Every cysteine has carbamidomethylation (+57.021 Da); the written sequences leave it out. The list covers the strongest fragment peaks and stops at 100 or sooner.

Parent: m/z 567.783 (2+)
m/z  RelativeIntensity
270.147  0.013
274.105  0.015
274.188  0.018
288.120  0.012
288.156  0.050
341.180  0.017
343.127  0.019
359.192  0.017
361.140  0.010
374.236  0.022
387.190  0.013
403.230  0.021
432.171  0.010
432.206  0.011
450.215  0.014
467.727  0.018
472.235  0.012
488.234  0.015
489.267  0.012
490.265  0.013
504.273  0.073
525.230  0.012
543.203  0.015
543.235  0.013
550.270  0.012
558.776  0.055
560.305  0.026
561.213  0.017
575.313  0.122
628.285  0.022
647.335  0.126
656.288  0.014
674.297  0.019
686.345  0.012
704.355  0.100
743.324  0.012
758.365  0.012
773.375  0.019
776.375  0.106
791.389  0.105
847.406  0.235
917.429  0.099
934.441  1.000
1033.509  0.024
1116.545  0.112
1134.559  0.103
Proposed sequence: TVSAESADLNK (confidence 0.99)
Calculated monoisotopic mass: 1133.5564 Da | Cleavages seen: 8 of 10 | Protein's organism: Akkermansia muciniphila | Measured neutral mass: 1133.551 Da | Cleavage: one end was not made by the enzyme
Peaks accounted for: 374.236 -> y3, 489.267 -> y4, 560.305 -> y5, 647.335 -> y6, 776.375 -> y7, 847.406 -> y8, 934.441 -> y9, 467.727 -> y9++, 1033.509 -> y10, 288.156 -> b3, 359.192 -> b4, 488.234 -> b5, 472.235 -> y4-NH3, 758.365 -> y7-H2O, 917.429 -> y9-NH3, 270.147 -> b3-H2O, 341.180 -> b4-H2O, 628.285 -> b7-H2O, 743.324 -> b8-H2O, 558.776 -> prec-H2O++, 1134.559 -> prec, 274.105 -> int. SAD, 288.120 -> int. SAE, 387.190 -> int. VSAE

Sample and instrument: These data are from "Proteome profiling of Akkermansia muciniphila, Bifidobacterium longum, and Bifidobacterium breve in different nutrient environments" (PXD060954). Origin (species): Akkermansia muciniphila ATCC BAA-835. Sample details: strain: ATCC BAA-835; treatment: monoculture; medium: BHI base medium; material: cell pellet; time: 24 h. Enzyme used for proteolysis: trypsin. Mass spectrometer: timsTOF Pro.